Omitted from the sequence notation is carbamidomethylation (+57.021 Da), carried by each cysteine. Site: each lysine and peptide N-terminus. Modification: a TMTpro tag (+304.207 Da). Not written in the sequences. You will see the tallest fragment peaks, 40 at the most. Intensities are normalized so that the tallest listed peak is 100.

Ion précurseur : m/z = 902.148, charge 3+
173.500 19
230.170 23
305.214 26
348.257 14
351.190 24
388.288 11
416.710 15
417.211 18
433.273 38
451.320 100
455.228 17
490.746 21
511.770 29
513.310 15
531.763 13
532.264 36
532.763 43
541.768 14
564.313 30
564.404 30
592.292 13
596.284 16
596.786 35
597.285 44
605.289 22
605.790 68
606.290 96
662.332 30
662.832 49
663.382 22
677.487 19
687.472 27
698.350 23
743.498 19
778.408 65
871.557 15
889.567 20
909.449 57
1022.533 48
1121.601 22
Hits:
1. QMVDMLVESSNNVEM[+15.9949]ILK (99%)
Modified residues: oxidation on M15
Bond coverage: 10 of 17
Source protein: Ryanodine receptor 2 (Ryr2, B0LPN4)
Residues: 3986-4003
Measured neutral mass: 2703.422 Da
Residues whose order the peaks leave open: E8-M15
Marked peaks: y1 (451.320), b4 (778.408), b5 (909.449), b6 (1022.533), b1 (433.273), b2 (564.313), y2 (564.404), whole tag (305.214), b3 (663.382), b7 (1121.601), y5-CH4SO (889.567), y3 (677.487)

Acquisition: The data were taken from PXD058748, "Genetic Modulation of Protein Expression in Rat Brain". The sample analysed here came from Rattus norvegicus. Experimental condition: material: whole brain. The protease used was trypsin. The fragmentation method was HCD, and the measurements were made on Orbitrap Fusion.